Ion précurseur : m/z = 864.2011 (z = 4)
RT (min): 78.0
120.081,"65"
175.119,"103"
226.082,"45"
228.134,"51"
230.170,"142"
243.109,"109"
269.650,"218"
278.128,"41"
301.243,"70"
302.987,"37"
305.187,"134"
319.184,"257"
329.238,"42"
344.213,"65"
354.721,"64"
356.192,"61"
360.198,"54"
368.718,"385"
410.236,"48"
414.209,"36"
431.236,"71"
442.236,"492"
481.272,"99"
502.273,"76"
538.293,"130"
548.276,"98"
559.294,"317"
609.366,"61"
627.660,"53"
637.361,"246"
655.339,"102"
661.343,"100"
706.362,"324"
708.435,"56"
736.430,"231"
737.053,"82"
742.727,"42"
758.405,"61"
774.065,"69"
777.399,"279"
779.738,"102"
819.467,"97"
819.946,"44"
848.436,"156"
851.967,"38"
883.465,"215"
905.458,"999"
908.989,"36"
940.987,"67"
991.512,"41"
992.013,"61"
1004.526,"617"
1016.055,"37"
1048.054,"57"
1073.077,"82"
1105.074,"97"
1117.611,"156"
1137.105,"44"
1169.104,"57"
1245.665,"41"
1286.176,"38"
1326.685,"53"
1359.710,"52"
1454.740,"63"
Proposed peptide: (+229.16)-NHGVVM(+15.99)PDANK(+229.16)ENTLNQLVGAAFGAAGQR
Probability correct: 0.99
Other contenders: none found
Monoisotopic mass: 3452.7989 Da | Mass error: -6.8 ppm | Matched intensity: 86% | Bonds covered: 22 of 28 | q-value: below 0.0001 | Source protein: Methylmalonate-semialdehyde/malonate-semialdehyde dehydrogenase [acylating], mitochondrial (ALDH6A1, A0A3Q2KSA1) | Taxon: Equus caballus | Neutral mass: 3452.775 Da | Order taken from the database: P7-D8, A9-N13, G27-Q28
Peak annotations: {"immonium F": 120.081, "y1": 175.119, "internal LN": 228.134, "whole tag": 230.170, "internal NQ": 243.109, "b3++": 269.650, "b4++": 319.184, "b1": 344.213, "internal LNQ": 356.192, "y3": 360.198, "b5++": 368.718, "y4-NH3": 414.209, "y4": 431.236, "b6++": 442.236, "b2": 481.272, "y5": 502.273, "b3": 538.293, "b8++": 548.276, "y6": 559.294, "a4": 609.366, "b13+++": 627.660, "b4": 637.361, "b14+++": 661.343, "y7": 706.362, "a5": 708.435, "b5": 736.430, "b16+++": 737.053, "y8": 777.399, "b17+++": 779.738, "b6-CH4SO": 819.467, "y9": 848.436, "b6": 883.465, "y10": 905.458, "b13++": 940.987, "b14++": 991.512, "b14++ M+1": 992.013, "y11": 1004.526, "b15++": 1048.054, "b16++": 1105.074, "y12": 1117.611, "b17++": 1169.104, "y13": 1245.665, "y23++": 1286.176, "y14": 1359.710}

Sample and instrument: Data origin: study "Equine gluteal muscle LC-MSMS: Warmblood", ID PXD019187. Source species: Equus caballus. The sample: strain: Warmblood; material: gluteus medius muscle; mixed groups: myofibrillar myopathy and control horses in one TMT10 set; extract: RIPA buffer protein extract, tryptic peptides. Peptides were generated by digestion with trypsin. Recorded on Q Exactive HF.